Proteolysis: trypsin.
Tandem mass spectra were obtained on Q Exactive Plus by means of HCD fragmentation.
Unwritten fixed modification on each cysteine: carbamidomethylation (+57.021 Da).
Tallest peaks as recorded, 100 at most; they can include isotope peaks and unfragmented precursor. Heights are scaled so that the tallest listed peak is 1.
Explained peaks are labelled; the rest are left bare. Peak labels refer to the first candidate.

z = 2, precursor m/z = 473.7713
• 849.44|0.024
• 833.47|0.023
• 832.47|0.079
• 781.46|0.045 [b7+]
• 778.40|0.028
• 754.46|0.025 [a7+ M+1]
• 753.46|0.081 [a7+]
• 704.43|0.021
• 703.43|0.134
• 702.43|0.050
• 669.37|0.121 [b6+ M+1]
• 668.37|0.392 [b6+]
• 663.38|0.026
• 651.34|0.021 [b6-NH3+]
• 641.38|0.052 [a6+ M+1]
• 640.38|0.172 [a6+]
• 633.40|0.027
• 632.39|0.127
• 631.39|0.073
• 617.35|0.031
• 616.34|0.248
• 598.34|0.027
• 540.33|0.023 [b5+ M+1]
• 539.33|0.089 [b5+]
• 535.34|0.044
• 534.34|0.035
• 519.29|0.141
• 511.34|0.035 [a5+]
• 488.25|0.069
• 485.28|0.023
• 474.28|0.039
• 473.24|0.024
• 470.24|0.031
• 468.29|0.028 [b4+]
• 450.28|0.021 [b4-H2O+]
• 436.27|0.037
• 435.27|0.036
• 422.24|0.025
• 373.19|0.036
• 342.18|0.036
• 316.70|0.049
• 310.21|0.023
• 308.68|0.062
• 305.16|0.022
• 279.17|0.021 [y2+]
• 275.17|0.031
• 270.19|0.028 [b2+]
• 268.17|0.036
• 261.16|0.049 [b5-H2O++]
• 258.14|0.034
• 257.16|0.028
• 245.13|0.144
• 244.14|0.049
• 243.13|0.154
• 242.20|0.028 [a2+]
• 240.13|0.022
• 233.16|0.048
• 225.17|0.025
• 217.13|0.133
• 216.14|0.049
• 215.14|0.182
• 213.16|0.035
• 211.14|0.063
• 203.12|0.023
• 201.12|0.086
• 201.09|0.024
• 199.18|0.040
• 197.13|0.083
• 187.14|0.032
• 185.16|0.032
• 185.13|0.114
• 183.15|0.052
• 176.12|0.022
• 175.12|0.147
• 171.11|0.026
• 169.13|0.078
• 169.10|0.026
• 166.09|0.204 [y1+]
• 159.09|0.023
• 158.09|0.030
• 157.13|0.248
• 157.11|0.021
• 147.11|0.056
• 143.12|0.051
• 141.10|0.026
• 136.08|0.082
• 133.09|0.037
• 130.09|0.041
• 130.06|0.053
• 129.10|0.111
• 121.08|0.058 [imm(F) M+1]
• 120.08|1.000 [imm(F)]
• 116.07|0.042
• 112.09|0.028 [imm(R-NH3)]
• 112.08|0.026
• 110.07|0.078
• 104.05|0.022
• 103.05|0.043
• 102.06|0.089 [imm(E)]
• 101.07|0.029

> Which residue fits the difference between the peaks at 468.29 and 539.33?
The step is 71.04; alanine (A) has residue mass 71.04 and matches it.

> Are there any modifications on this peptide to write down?
No modifications to list.

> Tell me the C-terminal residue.
F, phenylalanine.

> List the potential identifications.
RIPTAELF, fairly high, 95%

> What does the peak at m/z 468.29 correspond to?
m/z 468.29 corresponds to b4+, i.e. the first 4 residues (RIPT), charge 1+.

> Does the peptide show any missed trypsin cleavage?
Number missed: 1, directly after R1.

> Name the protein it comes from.
Probable mitochondrial-processing peptidase subunit beta, mitochondrial (MPPbeta, Q42290), residues 474 to 481 (shared; other genes: 1).